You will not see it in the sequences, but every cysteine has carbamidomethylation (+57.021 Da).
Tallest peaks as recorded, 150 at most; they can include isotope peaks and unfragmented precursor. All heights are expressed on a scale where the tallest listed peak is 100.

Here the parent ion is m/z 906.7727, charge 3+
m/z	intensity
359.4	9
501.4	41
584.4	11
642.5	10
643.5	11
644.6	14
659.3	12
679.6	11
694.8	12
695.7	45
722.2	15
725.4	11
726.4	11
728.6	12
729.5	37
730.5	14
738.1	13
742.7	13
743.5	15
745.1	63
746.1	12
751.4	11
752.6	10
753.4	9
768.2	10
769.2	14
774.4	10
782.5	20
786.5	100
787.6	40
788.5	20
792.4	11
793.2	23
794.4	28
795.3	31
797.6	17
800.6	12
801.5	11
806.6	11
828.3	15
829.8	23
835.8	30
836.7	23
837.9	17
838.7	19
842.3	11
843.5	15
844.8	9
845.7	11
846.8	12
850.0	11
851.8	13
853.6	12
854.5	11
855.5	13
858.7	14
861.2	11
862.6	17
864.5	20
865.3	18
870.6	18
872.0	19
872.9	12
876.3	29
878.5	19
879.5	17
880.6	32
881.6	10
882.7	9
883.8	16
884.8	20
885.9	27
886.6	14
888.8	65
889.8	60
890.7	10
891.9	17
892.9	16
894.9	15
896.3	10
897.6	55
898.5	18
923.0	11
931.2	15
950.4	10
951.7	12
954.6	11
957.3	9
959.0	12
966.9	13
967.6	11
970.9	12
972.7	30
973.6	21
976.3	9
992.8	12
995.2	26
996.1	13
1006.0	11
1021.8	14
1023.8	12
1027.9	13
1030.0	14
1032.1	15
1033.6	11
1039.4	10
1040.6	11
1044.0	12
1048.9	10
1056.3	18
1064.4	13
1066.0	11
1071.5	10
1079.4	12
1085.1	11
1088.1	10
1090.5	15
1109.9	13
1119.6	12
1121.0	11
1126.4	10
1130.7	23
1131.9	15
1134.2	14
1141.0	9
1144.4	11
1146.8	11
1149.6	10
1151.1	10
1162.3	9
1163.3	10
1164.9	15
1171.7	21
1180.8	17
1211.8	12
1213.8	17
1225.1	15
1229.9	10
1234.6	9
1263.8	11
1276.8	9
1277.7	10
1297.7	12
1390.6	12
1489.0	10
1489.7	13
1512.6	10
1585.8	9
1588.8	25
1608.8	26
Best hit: N(+0.98)MITGAAQM(+15.99)DGGILVVSAADGPMPQTR
Confidence: very weak, 35%
Other possibilities: NMITGAAQM(+15.99)DGGILVVSAADGPMPQTR with an M+1 precursor (very weak, 35%); NMITGAAQ(+0.98)M(+15.99)DGGILVVSAADGPMPQTR (very weak, 25%)
Protein match: Elongation factor Tu (tuf, A6QEK0) | Protein positions: 91-117
Peaks accounted for, assuming the first: 501.4 [y4], 695.7 [b14++], 729.5 [y6], 730.5 [y6 M+1], 786.5 [y7], 787.6 [y7 M+1], 795.3 [b16++], 806.6 [y16++], 838.7 [b17++], 954.6 [y9-H2O], 972.7 [y9], 973.6 [y9 M+1], 1130.7 [y11], 1277.7 [b13], 1489.7 [b15], 1588.8 [b16]

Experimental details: Species of origin: Staphylococcus aureus subsp. aureus str. Newman. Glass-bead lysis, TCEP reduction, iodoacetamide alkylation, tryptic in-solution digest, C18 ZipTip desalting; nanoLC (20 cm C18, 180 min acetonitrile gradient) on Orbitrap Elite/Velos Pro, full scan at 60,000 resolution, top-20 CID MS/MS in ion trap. Experimental condition: strain: Newman; material: cells; medium: chemically defined medium without methionine; treatment: methionine addition after methionine deprivation; dose: 10 mM methionine; time: 60 min after methionine addition; method: Orbitrap Elite, label-free. Digestion protease: trypsin. Peptides were fragmented with CID. MS2 resolution: low (0.5 m/z tolerance).